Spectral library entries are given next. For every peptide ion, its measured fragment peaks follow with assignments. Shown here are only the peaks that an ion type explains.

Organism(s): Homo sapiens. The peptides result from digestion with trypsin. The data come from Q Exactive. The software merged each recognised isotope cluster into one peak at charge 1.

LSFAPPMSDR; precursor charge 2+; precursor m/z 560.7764
158.0917|1 (y1-NH3)
169.0952|1 (int. AP)
173.1273|4 (a2)
175.1181|8 (y1)
183.1113|2 (b2-H2O)
191.1164|1 (int. FA-CO)
201.1221|6 (b2)
207.1114|2 (int. SF-CO)
219.1111|1 (int. FA)
235.1066|2 (int. SF)
303.1374|5 (y5^2+)
306.1429|4 (int. SFA)
330.1792|17 (b3-H2O)
348.1902|6 (b3)
528.2084|2 (int. PPMSD)
605.2704|12 (y5)
684.3092|2 (y6-H2O)
685.2950|2 (y6-NH3)
702.3196|100 (y6)
920.4318|9 (y8)
1007.4571|6 (y9)
Assignment confidence: secure, 99%

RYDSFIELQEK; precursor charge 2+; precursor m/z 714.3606
258.1430|3 (y2-H2O)
276.1550|4 (y2)
435.1936|2 (b3)
517.2979|3 (y4)
669.2976|3 (b5)
782.3804|4 (b6)
911.4171|18 (b7)
1024.5084|4 (b8)
1152.5612|4 (b9)
1281.5929|6 (b10)
1427.7057|100 (p)
Assignment confidence: secure, 99%

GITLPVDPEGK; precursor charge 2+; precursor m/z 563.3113
143.1173|14 (a2)
169.1324|2 (int. PV-CO)
171.1120|8 (b2)
187.1432|10 (int. IT-CO)
197.1273|2 (int. PV)
204.1331|4 (y2)
215.1391|3 (int. IT)
254.1485|25 (b3-H2O)
272.1587|24 (b3)
312.1542|4 (int. PVD)
367.2318|7 (b4-H2O)
412.2129|1 (y4-H2O)
427.7315|2 (y8^2+)
430.2277|33 (y4)
527.2393|2 (y5-H2O)
538.2503|2 (int. PVDPE)
545.2586|7 (y5)
644.3264|2 (y6)
723.3660|2 (y7-H2O)
741.3743|100 (y7)
854.4581|6 (y8)
955.5066|12 (y9)
Assignment confidence: secure, 99%